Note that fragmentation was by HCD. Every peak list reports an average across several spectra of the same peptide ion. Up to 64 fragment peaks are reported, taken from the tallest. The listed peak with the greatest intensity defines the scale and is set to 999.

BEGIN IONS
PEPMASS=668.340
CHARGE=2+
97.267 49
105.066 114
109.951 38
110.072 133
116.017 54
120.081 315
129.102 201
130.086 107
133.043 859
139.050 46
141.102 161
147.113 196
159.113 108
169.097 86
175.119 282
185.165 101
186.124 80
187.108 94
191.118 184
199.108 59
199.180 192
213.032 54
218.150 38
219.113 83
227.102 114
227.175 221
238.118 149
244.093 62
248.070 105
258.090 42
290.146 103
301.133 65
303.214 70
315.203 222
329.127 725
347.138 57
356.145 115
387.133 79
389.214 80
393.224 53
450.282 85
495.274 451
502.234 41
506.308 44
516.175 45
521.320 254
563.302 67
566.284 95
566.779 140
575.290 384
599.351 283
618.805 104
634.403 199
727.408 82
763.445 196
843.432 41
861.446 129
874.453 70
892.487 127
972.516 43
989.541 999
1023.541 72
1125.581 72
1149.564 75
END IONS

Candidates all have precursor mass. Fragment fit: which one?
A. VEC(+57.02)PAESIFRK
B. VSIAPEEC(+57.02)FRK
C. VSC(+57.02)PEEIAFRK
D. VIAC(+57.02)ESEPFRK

(C)
The b and y ion matches total 4 for A, 7 for B, 14 for C and 5 for D.

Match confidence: very strong
Fragment ions: 120.081: F immonium | 129.102: y1-H2O+ | 130.086: y1-NH3+ | 133.043: C(cam) immonium | 147.113: y1+ | 159.113: a2+ | 169.097: b2-H2O+ | 187.108: b2+ | 191.118: AF-CO internal | 199.108: PE-CO internal | 219.113: AF internal | 227.102: PE internal | 248.070: SC(+57.02) internal | 258.090: C(+57.02)P internal | 303.214: y2+ | 329.127: b3-H2O+ | 347.138: b3+ | 356.145: PEE internal | 387.133: C(+57.02)PE internal | 450.282: y3+ | 495.274: y8++ | 516.175: C(+57.02)PEE internal | 521.320: y4+ | 566.284: y9-H2O++ | 566.779: y9-NH3++ | 575.290: y9++ | 618.805: y10++ | 634.403: y5+ | 763.445: y6+ | 892.487: y7+ | 972.516: y8-NH3+ | 989.541: y8+ | 1149.564: y9+